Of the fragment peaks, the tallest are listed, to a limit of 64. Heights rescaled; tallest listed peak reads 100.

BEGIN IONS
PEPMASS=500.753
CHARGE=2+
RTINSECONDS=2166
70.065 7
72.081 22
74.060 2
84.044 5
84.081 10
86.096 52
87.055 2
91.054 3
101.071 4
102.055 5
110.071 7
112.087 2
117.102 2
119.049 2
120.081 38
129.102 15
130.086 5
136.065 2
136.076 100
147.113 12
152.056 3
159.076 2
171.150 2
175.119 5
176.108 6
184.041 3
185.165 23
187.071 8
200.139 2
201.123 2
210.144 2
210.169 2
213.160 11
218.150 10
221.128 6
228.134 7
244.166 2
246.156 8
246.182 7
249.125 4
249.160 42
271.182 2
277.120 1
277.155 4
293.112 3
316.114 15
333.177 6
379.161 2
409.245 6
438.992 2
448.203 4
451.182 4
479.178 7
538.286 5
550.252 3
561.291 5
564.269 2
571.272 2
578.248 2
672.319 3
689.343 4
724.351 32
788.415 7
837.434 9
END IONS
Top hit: YLGEEYVK (prob. 0.99)
Formula: C47H69N9O15; Theoretical neutral mass: 999.4913 Da; Matched intensity: 62%; Bonds covered: 6 of 7; From protein: Serotransferrin (TF, P02787); Species: Homo sapiens; Residues whose order the peaks leave open: G3-E4
Fragment assignments: imm. V 72.081 | imm. E-H2O 84.044 | imm. K-NH3 84.081 | imm. L/I 86.096 | imm. E 102.055 | y1-H2O 129.102 | y1-NH3 130.086 | imm. Y 136.076 | y1 147.113 | int(GE-CO) 159.076 | int(GE) 187.071 | y2 246.182 | a2 249.160 | b2 277.155 | int(EY) 293.112 | int(GEE) 316.114 | y3 409.245 | int(GEEY) 479.178 | y4 538.286 | y6 724.351 | y7 837.434

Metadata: Source species: Homo sapiens. Conditions of this sample: material: aortic valve leaflet; extract: 4 M guanidine hydrochloride extract (core matrisome), deglycosylated. Proteins were digested with trypsin. The peptide ions were fragmented by HCD; the mass spectrometer was Q Exactive HF.